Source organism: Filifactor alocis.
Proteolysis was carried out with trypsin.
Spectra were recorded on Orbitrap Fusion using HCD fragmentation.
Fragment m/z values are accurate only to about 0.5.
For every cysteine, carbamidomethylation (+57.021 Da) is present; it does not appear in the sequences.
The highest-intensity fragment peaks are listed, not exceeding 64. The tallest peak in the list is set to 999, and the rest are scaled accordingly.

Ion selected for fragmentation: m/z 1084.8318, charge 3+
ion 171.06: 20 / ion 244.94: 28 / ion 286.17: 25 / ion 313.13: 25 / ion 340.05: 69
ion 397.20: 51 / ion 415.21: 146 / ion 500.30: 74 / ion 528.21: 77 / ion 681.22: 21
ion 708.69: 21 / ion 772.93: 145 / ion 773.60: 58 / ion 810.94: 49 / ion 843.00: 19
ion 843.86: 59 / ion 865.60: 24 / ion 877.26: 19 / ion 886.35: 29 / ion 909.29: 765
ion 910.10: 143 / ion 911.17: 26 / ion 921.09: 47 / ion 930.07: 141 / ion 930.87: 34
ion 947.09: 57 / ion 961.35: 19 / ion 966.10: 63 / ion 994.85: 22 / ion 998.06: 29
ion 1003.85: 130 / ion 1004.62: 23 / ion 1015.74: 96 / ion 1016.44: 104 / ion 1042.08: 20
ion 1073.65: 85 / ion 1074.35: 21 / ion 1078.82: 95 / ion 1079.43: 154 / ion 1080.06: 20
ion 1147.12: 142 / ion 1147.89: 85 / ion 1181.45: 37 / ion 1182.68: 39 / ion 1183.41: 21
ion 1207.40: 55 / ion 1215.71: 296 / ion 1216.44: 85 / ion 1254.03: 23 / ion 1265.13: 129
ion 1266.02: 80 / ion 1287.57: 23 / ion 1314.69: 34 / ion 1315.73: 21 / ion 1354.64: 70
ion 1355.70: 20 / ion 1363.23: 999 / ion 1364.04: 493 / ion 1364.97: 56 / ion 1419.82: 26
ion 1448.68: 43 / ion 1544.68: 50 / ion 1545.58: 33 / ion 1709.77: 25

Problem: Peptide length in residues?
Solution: The peptide has 28 residues.

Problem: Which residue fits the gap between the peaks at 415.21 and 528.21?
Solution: Gap: 113.00 | Match: leucine or isoleucine (L/I) | Residue mass: 113.08

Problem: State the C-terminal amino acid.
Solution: Arginine, written R.

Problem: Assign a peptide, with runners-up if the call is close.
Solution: EDLGIPVVHFDGDQADERNFSTEQYNTR
Confidence: very high, 99%

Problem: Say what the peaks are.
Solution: b(2)+ at 244.94; b(4)-H2O+ at 397.20; b(4)+ at 415.21; b(5)+ at 528.21; y(5)+ at 681.22; y(12)++ at 772.93; y(20)+++ at 810.94; y(21)+++ at 843.86; y(23)+++ at 909.29; y(15)-H2O++ at 921.09; y(15)++ at 930.07; y(26)+++ at 1003.85; y(17)++ at 1016.44; y(18)++ at 1073.65; precursor-H2O+++ at 1078.82; y(19)++ at 1147.12; y(20)++ at 1215.71; y(21)++ at 1265.13; y(22)++ at 1314.69; y(23)++ at 1363.23; y(24)++ at 1419.82; y(12)+ at 1544.68; y(12)+ 13C at 1545.58

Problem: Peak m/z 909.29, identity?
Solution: m/z 909.29 is due to y(23)+++, that is, the last 23 residues (PVVHFDGDQADERNFSTEQYNTR), charge 3+.

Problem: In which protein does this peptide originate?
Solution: R-phenyllactate dehydratase, medium subunit (fldB, D6GTN5), residues 375 to 402.

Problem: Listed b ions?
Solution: b2, b4 and b5.